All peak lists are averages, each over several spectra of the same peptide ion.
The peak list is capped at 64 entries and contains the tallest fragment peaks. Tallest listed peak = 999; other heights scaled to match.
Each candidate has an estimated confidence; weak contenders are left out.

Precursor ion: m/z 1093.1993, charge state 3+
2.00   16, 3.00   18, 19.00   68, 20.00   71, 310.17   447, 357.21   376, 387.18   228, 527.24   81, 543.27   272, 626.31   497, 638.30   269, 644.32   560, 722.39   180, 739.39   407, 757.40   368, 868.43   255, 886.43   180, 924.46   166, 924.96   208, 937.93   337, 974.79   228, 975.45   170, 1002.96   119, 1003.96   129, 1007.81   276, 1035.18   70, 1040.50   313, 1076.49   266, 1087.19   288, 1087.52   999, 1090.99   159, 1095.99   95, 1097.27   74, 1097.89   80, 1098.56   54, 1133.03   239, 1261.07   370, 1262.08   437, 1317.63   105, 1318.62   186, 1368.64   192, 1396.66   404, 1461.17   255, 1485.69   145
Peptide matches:
1. GTVVEGTIEQLFEGHHINYIEC[Carbamidomethyl]INVDYK, probability 90%
PTMs: carbamidomethylation on C22
Monoisotopic mass: 3276.5761 Da
Explained intensity: 70%
Residues the ladder does not order: G1-T2, Q10-E13, G14-I17, N18-I23, N24-D26, Y27-K28
Peak labels: 310.17 (y2), 638.30 (y5), 937.93 (y15(2+)), 1261.07 (y20(2+)), 1317.63 (y21(2+)), 1396.66 (y23(2+)), 1461.17 (y24(2+)), 1040.50 (y26(3+)), 357.21 (b4), 543.27 (b6), 644.32 (b7), 757.40 (b8), 886.43 (b9), 924.46 (b17(2+)), 626.31 (b7-H2O), 739.39 (b8-H2O), 868.43 (b9-H2O), 1368.64 (b24-H2O(2+)), 1087.19 (precursor-H2O(3+)), 1087.52 (precursor-NH3(3+)), 387.18 (int. VEGT), 924.96 (b17(2+) M+1)

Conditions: Organism(s): Zea mays. Frag. method: CID.